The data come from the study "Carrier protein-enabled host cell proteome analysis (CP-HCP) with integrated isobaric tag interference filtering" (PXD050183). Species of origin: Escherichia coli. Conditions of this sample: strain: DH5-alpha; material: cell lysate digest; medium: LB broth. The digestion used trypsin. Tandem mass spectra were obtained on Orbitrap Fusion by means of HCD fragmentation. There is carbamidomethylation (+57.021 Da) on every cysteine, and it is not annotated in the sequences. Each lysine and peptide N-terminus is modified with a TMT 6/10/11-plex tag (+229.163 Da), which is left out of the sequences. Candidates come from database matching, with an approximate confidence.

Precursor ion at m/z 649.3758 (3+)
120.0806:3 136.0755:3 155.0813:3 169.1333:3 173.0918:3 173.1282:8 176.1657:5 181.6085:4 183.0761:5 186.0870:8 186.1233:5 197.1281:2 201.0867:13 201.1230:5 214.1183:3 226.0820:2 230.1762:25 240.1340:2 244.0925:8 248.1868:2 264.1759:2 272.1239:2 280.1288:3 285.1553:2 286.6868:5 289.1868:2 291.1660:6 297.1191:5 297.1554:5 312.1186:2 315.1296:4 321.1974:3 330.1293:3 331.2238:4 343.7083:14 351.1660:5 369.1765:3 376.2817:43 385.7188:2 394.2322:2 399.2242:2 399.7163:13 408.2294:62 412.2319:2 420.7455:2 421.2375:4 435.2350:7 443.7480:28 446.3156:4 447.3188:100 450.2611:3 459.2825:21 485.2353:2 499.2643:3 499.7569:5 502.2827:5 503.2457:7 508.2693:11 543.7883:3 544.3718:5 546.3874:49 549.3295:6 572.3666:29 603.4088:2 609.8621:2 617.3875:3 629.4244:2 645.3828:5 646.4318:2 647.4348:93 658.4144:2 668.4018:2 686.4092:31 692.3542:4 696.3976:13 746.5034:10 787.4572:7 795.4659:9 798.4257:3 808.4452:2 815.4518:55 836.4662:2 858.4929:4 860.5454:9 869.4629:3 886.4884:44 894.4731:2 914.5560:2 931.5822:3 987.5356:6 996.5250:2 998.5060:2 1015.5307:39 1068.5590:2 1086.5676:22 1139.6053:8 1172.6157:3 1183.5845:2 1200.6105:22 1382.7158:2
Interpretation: TQLNEAEANVTVAK
Certainty: almost certain
Mods: only the fixed ones | Theoretical neutral mass: 1945.0886 Da | Matched intensity: 68% | Cleavages seen: 13 of 13 | Protein: Multidrug resistance protein MdtE (mdtE, Q8X4L0) | Protein positions: 144-157 | Protein's organism: Escherichia coli
Matched peaks:
447.3188 → y2+
647.4348 → y4+
815.4518 → b5+
546.3874 → y3+
886.4884 → b6+
376.2817 → y1+
1015.5307 → b7+
686.4092 → b4+
572.3666 → b3+
1086.5676 → b8+
1200.6105 → b9+
459.2825 → b2+
201.0867 → internal EA
746.5034 → y5+
860.5454 → y6+
244.0925 → internal NE
173.1282 → internal VT-CO
186.0870 → internal AN
787.4572 → a5+
987.5356 → a7+
186.1233 → internal NV-CO
297.1191 → internal NEA-H2O
544.3718 → a3+
183.0761 → internal EA-H2O
201.1230 → internal VT
315.1296 → internal NEA
331.2238 → b1+
858.4929 → a6+
869.4629 → b6-NH3+
214.1183 → internal NV
173.0918 → internal EA-CO
330.1293 → internal EAE
1172.6157 → a9+
798.4257 → b5-NH3+
931.5822 → y7+
226.0820 → internal NE-H2O
1068.5590 → b8-H2O+
1183.5845 → b9-NH3+
668.4018 → b4-H2O+
658.4144 → a4+
998.5060 → b7-NH3+
808.4452 → y13++
272.1239 → internal AEA
914.5560 → y7-NH3+
629.4244 → y4-H2O+
1382.7158 → b11-H2O+